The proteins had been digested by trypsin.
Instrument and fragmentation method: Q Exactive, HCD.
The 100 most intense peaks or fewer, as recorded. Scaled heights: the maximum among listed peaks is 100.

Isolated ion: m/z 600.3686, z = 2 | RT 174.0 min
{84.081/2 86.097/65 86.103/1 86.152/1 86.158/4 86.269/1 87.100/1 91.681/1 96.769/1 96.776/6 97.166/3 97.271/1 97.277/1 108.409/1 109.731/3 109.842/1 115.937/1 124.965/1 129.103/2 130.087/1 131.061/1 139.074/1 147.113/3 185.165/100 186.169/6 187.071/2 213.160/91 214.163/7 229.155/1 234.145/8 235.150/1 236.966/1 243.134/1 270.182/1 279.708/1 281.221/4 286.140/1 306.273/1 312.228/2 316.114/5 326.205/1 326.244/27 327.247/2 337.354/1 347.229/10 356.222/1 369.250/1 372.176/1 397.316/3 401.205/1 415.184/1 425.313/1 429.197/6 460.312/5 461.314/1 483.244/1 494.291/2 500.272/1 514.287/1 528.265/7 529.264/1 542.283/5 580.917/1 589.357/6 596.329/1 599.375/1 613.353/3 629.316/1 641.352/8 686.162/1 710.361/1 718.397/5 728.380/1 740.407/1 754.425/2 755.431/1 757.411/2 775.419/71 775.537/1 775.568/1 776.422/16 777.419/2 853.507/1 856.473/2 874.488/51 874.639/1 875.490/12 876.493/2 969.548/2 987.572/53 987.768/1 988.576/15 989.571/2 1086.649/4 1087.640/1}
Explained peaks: y1 (147.113), y2 (234.145), y3 (347.229), y7 (775.419), y8 (874.488), y9 (987.572), y9²⁺ (494.291), y10 (1086.649), b2 (213.160), b3 (326.244), b4 (425.313), b8 (853.507), y1-H2O (129.103), y1-NH3 (130.087), y7-H2O (757.411), y8-H2O (856.473), a2 (185.165), a4 (397.316), int. VIV (312.228), int. VAEE (429.197), K-NH3 immonium (84.081), L/I immonium (86.097), a2 13C (186.169), b2 13C (214.163), y2 13C (235.150), b3 13C (327.247), y7 13C (776.422), y7 13C2 (777.419), y8 13C (875.490), y8 13C2 (876.493), y9 13C (988.576), y9 13C2 (989.571)
Potential peptides: {"LVIVAEEVLSK": "99%"}
Modified residues: none
Formula: C55H98N12O17
Precursor error: +4.5 ppm
Explained intensity: 85%
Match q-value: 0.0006
Residues the ladder does not order: A5-V8